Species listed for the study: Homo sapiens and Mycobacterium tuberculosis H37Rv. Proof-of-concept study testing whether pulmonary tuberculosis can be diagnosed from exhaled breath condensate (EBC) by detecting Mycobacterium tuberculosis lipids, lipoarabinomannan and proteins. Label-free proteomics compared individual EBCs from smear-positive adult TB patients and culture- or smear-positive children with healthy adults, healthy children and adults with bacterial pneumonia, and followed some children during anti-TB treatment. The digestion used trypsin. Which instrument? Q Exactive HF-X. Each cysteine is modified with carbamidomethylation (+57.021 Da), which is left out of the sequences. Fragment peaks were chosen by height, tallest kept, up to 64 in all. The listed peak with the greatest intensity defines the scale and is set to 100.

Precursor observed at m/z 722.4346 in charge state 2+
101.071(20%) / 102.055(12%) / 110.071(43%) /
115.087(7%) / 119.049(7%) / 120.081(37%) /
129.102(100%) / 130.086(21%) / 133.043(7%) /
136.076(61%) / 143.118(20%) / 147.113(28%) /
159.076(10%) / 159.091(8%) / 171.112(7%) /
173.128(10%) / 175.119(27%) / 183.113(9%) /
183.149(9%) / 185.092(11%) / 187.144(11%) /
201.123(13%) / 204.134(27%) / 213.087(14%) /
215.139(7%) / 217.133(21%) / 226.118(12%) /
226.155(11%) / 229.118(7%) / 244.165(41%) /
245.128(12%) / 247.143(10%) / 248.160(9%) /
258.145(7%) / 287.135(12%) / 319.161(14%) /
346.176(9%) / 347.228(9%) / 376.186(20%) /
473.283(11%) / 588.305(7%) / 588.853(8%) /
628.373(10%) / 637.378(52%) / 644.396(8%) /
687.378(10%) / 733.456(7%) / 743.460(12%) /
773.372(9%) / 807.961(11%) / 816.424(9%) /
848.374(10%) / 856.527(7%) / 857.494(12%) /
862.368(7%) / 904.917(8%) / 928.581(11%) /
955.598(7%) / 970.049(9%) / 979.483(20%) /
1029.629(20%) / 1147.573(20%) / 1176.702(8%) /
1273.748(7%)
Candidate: GIPFTGKVLLVDGK
Confidence in the match: 0.99
Calculated mass: 1442.8497 Da
Precursor mass error: +3.4 ppm
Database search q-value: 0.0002
Source protein: Alpha-2-macroglobulin (A2M, Q7SIH1)
Taxon: Bos taurus
Precursor neutral mass: 1442.855 Da
Order not fixed by the main ion series: G1-I2, G6-K7, L9-V11
Assignments: 129.102 y1-H2O, 637.378 y12++, 120.081 Imm-F, 147.113 y1, 204.134 y2, 130.086 y1-NH3, 143.118 a2, 1029.629 y10, 319.161 y3, 743.460 y7, 928.581 y9, 628.373 y12-H2O++, 346.176 internal PFT, 1176.702 y11, 644.396 y6, 588.853 y11++, 1273.748 y12, 171.112 b2
Further peaks fit a co-eluting peptide: TGQVTLLQHLDYEKNPAYEVDVQAR/4 at m/z 722.62, with 159.076 b2, 175.119 y1, 287.135 b3, 473.283 y4, 588.305 y5, 687.378 y6, 816.424 y7, 979.483 y8, 1147.573 y10